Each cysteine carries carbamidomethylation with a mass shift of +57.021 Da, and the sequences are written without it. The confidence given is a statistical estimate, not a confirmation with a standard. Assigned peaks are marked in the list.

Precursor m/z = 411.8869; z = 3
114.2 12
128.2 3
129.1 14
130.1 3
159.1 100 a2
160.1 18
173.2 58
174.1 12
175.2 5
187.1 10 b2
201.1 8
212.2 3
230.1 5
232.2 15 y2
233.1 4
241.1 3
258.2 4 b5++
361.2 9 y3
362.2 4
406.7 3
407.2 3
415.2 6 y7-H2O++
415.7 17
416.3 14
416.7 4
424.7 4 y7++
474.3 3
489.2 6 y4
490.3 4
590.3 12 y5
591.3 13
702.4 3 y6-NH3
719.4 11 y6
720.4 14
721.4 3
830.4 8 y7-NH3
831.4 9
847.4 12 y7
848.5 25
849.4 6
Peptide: SVTVQETKEGR
ID confidence: very strong
Runners-up: none
Modified residues: none | Calculated monoisotopic mass: 1232.6361 Da | Precursor mass error: +2.3 ppm | Explained intensity: 42% | Bond coverage: 7 of 10 | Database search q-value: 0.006 | Order taken from the database: S1-V2, T3-V4, G10-R11

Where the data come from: The sample is from Mus musculus. The peptides result from digestion with trypsin. Fragment masses are of low resolution, good to about 0.5 m/z.